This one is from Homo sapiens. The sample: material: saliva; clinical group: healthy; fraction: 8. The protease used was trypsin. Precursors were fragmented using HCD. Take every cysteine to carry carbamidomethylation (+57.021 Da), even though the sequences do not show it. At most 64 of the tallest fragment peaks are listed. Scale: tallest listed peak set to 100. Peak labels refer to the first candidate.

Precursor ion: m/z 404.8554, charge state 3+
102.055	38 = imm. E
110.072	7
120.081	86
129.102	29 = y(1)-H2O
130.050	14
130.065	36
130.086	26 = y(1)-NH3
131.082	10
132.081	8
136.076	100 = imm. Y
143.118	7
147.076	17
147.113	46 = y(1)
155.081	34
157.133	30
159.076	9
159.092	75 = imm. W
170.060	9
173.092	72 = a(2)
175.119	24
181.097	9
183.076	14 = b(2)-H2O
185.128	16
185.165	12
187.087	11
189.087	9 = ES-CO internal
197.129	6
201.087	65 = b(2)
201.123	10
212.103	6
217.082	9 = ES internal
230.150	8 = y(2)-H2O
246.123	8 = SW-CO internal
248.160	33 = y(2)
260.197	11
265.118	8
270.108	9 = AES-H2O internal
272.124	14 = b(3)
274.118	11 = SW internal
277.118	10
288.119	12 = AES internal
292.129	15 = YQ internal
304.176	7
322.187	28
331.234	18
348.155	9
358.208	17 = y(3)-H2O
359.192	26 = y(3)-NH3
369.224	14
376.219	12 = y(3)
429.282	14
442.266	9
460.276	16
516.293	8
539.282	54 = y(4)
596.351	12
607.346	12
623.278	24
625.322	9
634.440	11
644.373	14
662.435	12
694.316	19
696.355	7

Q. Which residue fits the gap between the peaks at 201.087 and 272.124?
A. The residue matching the gap of 71.037 is alanine (A), residue mass 71.037.

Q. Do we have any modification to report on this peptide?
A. None.

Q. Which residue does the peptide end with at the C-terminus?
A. K (lysine).

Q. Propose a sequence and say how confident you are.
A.
1. AEAESWYQTK, probability 0.99

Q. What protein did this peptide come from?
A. Keratin, type II cytoskeletal 75 (KRT75, O95678), residues 336 to 345 (not unique: other genes encoding it, 3).

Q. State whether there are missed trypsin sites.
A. No missed sites.